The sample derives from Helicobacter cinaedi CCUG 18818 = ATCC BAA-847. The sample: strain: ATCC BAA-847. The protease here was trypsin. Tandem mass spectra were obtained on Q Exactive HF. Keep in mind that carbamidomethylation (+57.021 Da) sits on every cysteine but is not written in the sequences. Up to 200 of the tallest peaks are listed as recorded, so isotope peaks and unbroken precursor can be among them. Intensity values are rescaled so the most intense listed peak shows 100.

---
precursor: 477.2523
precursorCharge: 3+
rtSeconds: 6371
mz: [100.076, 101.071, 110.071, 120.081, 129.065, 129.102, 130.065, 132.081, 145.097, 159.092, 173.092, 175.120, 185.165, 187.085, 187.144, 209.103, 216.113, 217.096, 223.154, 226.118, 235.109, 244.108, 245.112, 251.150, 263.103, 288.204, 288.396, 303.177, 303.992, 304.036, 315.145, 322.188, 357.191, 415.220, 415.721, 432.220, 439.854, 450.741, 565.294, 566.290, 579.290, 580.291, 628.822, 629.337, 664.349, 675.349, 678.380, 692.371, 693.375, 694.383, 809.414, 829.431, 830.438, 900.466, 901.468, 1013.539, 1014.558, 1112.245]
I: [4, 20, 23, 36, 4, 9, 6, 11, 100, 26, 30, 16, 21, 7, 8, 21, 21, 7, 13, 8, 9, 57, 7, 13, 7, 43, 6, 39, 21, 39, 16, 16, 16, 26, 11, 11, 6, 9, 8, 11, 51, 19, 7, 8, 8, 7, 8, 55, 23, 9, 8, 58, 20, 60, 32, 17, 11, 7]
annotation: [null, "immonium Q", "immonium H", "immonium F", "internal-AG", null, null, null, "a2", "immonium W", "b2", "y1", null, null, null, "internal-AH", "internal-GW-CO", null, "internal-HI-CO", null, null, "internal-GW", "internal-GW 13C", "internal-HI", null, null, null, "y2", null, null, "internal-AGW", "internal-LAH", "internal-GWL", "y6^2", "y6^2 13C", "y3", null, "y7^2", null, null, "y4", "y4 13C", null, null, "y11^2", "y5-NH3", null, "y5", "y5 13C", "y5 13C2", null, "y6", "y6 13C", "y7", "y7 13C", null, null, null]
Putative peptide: TAGWLAHIFEQR via the M+1 peak (0.90)
PTMs: none; Calculated mass: 1427.7310 Da; Matched intensity: 74%; Measured neutral mass: 1428.735 Da (M+1 peak); Stretches of unproven order: G3-L5